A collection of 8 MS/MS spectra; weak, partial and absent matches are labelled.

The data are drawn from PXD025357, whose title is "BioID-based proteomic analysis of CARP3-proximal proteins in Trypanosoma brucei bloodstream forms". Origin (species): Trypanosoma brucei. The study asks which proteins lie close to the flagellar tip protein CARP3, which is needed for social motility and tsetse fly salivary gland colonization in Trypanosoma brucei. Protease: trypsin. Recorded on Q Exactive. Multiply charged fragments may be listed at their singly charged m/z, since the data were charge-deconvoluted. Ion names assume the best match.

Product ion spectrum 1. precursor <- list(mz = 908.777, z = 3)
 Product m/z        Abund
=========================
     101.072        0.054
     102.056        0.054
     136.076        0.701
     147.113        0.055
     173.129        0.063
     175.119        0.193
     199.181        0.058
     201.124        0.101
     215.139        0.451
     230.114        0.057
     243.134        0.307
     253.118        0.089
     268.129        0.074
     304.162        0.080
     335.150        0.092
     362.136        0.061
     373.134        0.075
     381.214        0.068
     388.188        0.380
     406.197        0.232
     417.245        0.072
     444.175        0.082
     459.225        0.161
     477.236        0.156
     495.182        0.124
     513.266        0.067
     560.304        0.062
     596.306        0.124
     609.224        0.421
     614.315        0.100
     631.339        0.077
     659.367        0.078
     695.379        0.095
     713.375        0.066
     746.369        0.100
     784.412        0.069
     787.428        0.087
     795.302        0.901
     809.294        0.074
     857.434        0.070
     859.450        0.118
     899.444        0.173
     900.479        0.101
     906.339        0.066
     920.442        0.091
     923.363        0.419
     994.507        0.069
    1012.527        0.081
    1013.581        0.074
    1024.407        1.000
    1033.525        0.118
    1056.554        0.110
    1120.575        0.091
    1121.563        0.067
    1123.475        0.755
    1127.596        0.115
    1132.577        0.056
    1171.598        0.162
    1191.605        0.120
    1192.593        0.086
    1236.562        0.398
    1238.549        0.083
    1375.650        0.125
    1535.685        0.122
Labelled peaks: {"Q immonium": 101.072, "a(1)": 102.056, "Y immonium": 136.076, "internal SI-CO": 173.129, "y(1)": 175.119, "internal SI": 201.124, "a(2)": 215.139, "internal TQ": 230.114, "b(2)": 243.134, "y(2)": 335.150, "b(3)-H2O": 388.188, "b(3)": 406.197, "b(4)-H2O": 459.225, "b(4)": 477.236, "y(3)": 495.182, "internal PTSIN": 513.266, "y(4)": 609.224, "internal PTSINT": 614.315, "y(5)": 795.302, "b(8)-H2O": 857.434, "y(6)-NH3": 906.339, "y(6)": 923.363, "y(7)": 1024.407, "y(8)": 1123.475, "b(11)-H2O": 1171.598, "y(9)": 1236.562}
Peptide matches:
* EIYAPTSINTVADIIVTQWNC[+57.0215]C[+57.0215]R (confidence 0.75)
Measured neutral mass: 2723.309 Da

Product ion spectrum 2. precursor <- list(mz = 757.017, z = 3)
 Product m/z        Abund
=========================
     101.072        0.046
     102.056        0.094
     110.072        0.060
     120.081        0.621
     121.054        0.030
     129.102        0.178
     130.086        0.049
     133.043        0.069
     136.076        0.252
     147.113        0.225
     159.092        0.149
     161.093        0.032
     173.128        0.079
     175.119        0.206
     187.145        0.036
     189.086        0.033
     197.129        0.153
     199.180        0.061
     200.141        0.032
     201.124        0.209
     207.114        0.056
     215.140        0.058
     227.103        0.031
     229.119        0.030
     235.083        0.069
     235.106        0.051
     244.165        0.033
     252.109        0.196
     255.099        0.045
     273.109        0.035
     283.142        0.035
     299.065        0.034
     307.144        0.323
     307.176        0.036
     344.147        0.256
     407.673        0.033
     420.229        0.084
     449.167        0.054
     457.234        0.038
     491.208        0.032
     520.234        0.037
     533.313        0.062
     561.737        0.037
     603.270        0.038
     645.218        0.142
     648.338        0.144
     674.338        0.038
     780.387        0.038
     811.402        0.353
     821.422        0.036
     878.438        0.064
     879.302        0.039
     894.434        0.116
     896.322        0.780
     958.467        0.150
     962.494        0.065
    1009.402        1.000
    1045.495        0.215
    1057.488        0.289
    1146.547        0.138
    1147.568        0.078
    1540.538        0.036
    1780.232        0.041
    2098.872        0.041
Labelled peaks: {"E immonium": 102.056, "H immonium": 110.072, "F immonium": 120.081, "y(1)-H2O": 129.102, "y(1)-NH3": 130.086, "C(cam) immonium": 133.043, "Y immonium": 136.076, "y(1)": 147.113, "internal TS-CO": 161.093, "internal IT-CO": 187.145, "internal TS": 189.086, "internal IT-H2O": 197.129, "internal DI-CO": 201.124, "internal SF-CO": 207.114, "internal IT": 215.140, "internal DI": 229.119, "b(2)-NH3": 235.083, "internal SF": 235.106, "b(2)": 252.109, "y(2)": 307.144, "internal DDI": 344.147, "y(3)": 420.229, "y(4)": 533.313, "b(11)-H2O++": 603.270, "internal PMEGDD": 645.218, "y(5)": 648.338, "y(6)": 811.402, "b(8)-NH3": 879.302, "b(8)": 896.322, "y(7)": 958.467, "b(9)": 1009.402, "y(8)": 1045.495, "y(9)": 1146.547}
Peptide matches:
* NHPMEGDDIITSFYDLLC[+57.0215]K with an M+1 precursor (confidence 0.99)
Modifications: carbamidomethylation on C18 | Measured neutral mass: 2268.029 Da (M+1 peak)

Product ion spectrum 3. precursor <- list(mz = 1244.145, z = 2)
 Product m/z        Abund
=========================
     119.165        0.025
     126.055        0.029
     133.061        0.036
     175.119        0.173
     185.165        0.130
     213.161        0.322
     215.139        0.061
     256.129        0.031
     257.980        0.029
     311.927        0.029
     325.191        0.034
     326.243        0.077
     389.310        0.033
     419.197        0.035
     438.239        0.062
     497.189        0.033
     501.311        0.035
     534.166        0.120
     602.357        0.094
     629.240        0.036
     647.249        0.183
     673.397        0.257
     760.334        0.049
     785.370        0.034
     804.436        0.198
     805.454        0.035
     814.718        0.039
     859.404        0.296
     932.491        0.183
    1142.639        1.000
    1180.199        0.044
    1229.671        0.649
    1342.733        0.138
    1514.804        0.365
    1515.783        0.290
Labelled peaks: {"y(1)": 175.119, "a(2)": 185.165, "b(2)": 213.161, "internal LT": 215.139, "b(3)": 326.243, "y(4)": 501.311, "y(5)": 602.357, "y(6)": 673.397, "y(7)": 804.436, "y(15)-H2O++": 805.454, "b(8)": 859.404, "y(8)": 932.491, "y(10)": 1142.639, "y(11)": 1229.671, "y(12)": 1342.733, "y(14)": 1514.804}
Peptide matches:
* VILTDSDDIGDLSPIQMATNIVR with an M+1 precursor (confidence 0.99)
Modifications: none | Taxon: Trypanosoma brucei | Measured neutral mass: 2486.275 Da (M+1 peak)

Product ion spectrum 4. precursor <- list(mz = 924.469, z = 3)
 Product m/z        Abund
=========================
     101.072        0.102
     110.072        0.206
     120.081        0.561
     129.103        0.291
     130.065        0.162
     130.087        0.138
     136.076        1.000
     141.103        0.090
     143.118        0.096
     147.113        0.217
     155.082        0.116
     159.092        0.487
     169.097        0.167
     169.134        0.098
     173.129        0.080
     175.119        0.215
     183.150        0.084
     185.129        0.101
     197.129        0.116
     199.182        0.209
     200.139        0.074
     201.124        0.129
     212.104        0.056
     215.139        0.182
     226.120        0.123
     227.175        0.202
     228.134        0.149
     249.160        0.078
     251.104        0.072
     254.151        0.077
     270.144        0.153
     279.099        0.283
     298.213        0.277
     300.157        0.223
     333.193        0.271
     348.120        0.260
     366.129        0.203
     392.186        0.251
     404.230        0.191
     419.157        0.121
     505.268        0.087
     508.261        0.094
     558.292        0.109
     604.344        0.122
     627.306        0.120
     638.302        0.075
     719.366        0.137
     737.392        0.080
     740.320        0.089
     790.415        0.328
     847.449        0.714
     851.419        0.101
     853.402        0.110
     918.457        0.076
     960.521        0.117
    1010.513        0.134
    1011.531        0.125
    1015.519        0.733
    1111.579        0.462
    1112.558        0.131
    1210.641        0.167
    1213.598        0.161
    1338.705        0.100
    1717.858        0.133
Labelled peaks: {"y(1)-H2O": 129.103, "y(1)-NH3": 130.087, "y(1)": 147.113, "a(2)": 215.139, "b(3)": 300.157, "y(12)++": 508.261, "y(8)": 719.366, "y(9)": 790.415, "y(19)-NH3++": 851.419, "y(11)": 918.457, "y(12)": 1015.519}
Peptide matches:
* ELGLPEGSGPILTTIM[+15.9949]GAPGAAGANSGVSK with an M+3 precursor (confidence 0.60)
Measured neutral mass: 2770.385 Da (M+3 peak)

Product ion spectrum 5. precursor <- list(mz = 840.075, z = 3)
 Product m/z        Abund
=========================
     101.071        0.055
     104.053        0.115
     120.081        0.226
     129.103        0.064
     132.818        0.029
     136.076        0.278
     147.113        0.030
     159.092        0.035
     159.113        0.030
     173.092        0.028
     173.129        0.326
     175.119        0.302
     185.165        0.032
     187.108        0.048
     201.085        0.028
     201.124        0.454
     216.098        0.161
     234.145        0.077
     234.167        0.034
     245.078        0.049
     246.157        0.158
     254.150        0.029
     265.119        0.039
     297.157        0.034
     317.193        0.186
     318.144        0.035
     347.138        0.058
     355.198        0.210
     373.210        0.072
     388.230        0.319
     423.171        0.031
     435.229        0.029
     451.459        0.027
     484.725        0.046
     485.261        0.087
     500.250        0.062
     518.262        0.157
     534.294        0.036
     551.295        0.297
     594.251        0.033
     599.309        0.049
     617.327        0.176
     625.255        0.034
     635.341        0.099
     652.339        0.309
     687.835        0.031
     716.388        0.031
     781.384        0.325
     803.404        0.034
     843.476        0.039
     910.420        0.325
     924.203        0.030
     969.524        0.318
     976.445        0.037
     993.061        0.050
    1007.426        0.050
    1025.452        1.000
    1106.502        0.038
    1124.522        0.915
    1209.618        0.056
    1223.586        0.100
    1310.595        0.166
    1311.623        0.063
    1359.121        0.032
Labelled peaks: {"Q immonium": 101.071, "M immonium": 104.053, "Y immonium": 136.076, "internal VS-CO": 159.113, "internal AT": 173.092, "a(2)": 173.129, "y(1)": 175.119, "internal VS": 187.108, "b(2)": 201.124, "internal SQ": 216.098, "internal DE": 245.078, "y(2)": 246.157, "b(3)-H2O": 254.150, "internal TY": 265.119, "y(3)": 317.193, "internal SQM": 347.138, "b(4)-H2O": 355.198, "b(4)": 373.210, "y(4)": 388.230, "b(5)-H2O": 518.262, "y(5)": 551.295, "b(6)-H2O": 617.327, "b(6)": 635.341, "y(6)": 652.339, "y(7)": 781.384, "y(8)": 910.420, "y(9)": 1025.452, "y(10)-H2O": 1106.502, "y(10)": 1124.522, "y(11)": 1223.586}
Peptide matches:
* SLATYVVSQMQSVVDEQ[+0.9840]TYAAAR (confidence 0.99)
Modifications: deamidation on Q17 | Taxon: Trypanosoma brucei | Measured neutral mass: 2517.203 Da

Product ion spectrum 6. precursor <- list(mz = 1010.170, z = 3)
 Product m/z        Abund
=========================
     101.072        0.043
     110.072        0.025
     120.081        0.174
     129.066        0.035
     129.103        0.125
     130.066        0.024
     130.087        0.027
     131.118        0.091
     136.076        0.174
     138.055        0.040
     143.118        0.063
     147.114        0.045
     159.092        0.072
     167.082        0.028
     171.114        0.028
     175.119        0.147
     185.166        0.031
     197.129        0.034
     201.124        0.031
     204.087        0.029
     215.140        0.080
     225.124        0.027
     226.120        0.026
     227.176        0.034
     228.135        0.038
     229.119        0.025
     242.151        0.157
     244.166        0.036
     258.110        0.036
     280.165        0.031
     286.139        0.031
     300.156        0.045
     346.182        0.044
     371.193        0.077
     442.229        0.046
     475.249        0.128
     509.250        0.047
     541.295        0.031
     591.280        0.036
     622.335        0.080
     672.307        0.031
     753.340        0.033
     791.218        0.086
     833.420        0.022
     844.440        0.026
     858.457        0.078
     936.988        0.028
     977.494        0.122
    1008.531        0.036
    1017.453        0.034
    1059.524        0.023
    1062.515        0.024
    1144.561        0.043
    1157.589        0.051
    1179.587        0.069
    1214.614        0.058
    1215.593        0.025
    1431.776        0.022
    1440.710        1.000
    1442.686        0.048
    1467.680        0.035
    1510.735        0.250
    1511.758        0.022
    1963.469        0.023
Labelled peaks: {"Q immonium": 101.072, "H immonium": 110.072, "Y immonium": 136.076, "internal AV-CO": 143.118, "internal AV": 171.114, "y(1)": 175.119, "internal VE-CO": 201.124, "b(2)-NH3": 225.124, "internal AVG": 228.135, "internal VE": 229.119, "b(2)": 242.151, "internal QE": 258.110, "internal GID": 286.139, "internal EAV": 300.156, "y(3)": 346.182, "b(3)": 371.193, "b(4)": 442.229, "y(4)": 509.250, "b(5)": 541.295, "y(5)": 622.335, "y(7)": 858.457, "y(18)++": 977.494, "y(20)++": 1062.515, "y(10)": 1157.589, "y(22)++": 1179.587, "y(11)": 1214.614, "y(13)": 1440.710}
Peptide matches:
* LQEAVEAYAVGIDLDPEGPMAHVLYGNR with an M+1 precursor (confidence 0.99)
Modifications: none | Taxon: Trypanosoma brucei | Measured neutral mass: 3027.488 Da (M+1 peak)

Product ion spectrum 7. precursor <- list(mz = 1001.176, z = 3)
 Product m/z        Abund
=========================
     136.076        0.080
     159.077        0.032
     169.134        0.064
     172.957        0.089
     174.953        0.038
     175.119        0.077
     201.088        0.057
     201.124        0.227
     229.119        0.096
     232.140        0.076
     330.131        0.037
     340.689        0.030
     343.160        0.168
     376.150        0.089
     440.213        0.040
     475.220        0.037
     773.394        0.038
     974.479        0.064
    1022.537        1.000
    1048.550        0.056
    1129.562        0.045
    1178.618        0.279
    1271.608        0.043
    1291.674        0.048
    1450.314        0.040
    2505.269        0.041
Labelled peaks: {"Y immonium": 136.076, "internal SA": 159.077, "y(1)": 175.119, "a(2)": 201.124, "b(2)": 229.119, "y(2)": 232.140, "b(3)": 343.160, "internal PYD": 376.150, "b(4)": 440.213, "internal PYDV": 475.220, "y(10)": 1022.537, "y(12)": 1178.618}
Peptide matches:
* DINPVYAMPYDVLESLGVPESAGLHVGR with an M+3 precursor (confidence 0.90)
Modifications: none | Taxon: Trypanosoma brucei | Measured neutral mass: 3000.506 Da (M+3 peak)

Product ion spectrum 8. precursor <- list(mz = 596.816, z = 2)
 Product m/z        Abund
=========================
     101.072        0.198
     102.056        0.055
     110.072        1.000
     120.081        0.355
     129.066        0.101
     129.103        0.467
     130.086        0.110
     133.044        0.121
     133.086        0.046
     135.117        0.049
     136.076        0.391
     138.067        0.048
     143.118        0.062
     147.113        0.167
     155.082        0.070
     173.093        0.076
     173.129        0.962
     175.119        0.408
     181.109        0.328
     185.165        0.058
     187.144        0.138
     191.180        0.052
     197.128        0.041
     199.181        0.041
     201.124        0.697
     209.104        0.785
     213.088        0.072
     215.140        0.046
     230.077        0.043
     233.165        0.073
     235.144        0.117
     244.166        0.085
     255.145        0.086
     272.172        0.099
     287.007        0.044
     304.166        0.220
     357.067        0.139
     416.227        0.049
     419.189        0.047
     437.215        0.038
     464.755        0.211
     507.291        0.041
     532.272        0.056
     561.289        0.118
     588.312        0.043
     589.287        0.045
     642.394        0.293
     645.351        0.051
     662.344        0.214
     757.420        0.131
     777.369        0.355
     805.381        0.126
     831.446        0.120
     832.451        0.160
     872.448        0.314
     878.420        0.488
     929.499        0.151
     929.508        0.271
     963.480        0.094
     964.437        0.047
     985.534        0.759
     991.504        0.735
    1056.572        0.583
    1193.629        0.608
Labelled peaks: {"E immonium": 102.056, "a(2)": 173.129, "y(1)": 175.119, "b(2)": 201.124, "y(2)": 304.166, "y(5)": 561.289, "y(6)": 662.344, "y(7)": 777.369, "y(8)": 878.420, "y(9)": 991.504}
Peptide matches:
* TVLTDTSGIER with an M+1 precursor (confidence 0.99)
Modifications: none | Taxon: Trypanosoma brucei | Measured neutral mass: 1191.617 Da (M+1 peak)